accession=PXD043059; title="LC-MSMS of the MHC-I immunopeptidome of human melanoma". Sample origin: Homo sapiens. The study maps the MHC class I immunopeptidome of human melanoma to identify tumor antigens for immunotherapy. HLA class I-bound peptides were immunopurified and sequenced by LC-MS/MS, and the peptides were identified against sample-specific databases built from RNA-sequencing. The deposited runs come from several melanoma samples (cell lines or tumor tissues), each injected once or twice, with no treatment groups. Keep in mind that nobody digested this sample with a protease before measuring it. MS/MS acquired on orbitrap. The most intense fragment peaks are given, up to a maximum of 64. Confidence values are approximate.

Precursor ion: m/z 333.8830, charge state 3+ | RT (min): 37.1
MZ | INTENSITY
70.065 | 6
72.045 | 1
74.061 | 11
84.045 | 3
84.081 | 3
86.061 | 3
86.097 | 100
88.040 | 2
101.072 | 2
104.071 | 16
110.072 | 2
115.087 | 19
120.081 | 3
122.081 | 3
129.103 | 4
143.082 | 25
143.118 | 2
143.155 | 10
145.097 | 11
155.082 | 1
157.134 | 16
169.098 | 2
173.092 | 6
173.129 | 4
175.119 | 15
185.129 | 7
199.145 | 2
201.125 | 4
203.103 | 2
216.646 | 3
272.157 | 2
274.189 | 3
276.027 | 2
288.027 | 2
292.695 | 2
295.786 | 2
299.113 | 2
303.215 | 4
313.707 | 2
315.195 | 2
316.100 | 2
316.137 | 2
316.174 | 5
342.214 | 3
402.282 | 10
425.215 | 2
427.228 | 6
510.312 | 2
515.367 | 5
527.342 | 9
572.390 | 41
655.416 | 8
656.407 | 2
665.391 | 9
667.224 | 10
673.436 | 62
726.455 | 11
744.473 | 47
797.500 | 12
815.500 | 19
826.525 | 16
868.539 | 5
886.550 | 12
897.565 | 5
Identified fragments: 175.119 y1, 303.215 y2, 402.282 y3, 515.367 y4, 572.390 y5, 673.436 y6, 744.473 y7, 886.550 y9, 185.129 b2, 656.407 y6-NH3, 797.500 y8-H2O, 868.539 y9-H2O, 157.134 a2, 115.087 int(AA-CO), 143.082 int(AA), 145.097 int(AT-CO), 155.082 int(AT-H2O), 173.092 int(AT), 74.061 T immonium, 84.081 K-NH3 immonium, 86.097 L/I immonium
Proposed sequence: IAAATGLVKR
Estimated confidence: near certain
Modifications: none | Chemical formula: C44H82N14O12 | Bond coverage: 9 of 9 | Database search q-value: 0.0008 | Protein match: Beta-synuclein (SNCB, Q16143) | Organism: Homo sapiens | Order taken from the database: none